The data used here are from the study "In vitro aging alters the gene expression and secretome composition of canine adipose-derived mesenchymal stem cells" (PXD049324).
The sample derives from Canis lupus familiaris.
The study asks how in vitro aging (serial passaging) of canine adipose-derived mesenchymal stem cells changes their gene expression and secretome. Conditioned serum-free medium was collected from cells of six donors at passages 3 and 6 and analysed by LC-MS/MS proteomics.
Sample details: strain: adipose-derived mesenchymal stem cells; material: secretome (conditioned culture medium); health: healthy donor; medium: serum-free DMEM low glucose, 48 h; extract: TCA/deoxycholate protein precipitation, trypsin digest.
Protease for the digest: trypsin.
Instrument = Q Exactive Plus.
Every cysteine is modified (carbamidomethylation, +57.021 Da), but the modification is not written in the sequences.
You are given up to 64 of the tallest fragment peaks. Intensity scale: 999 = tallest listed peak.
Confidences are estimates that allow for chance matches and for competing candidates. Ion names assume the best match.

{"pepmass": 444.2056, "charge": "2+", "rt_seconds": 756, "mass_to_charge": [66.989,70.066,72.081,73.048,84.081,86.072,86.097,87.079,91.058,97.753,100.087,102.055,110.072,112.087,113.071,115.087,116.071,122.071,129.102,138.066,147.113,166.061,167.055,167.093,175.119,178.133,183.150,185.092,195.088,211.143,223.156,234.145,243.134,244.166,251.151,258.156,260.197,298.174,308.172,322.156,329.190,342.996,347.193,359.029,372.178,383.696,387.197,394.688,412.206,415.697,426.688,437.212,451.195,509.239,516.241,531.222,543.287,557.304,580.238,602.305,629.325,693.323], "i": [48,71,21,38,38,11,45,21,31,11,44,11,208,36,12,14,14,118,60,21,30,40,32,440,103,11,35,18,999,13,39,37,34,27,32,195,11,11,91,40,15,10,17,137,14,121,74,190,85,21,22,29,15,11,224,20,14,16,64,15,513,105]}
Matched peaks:
- Imm-L/I, 86.097
- Imm-E, 102.055
- Imm-H, 110.072
- Imm-R-NH3, 112.087
- a(2), 167.093
- y(1), 175.119
- b(2), 195.088
- int HL-CO, 223.156
- int LE, 243.134
- int HL, 251.151
- y(2)-CH4SO, 258.156
- b(3), 308.172
- y(2), 322.156
- int LEE, 372.178
- y(6)-CH4SO++, 383.696
- y(3)-CH4SO, 387.197
- p-CH4SO++, 412.206
- y(6)++, 415.697
- b(4), 437.212
- y(3), 451.195
- int HLEE, 509.239
- y(4)-CH4SO, 516.241
- y(4), 580.238
- y(5)-CH4SO, 629.325
- y(5), 693.323
Likeliest peptide: GHLEEM(+15.99)R (very high, 99%)
Mass error: -0.1 ppm | Explained intensity: 73% | Observed mass: 886.397 Da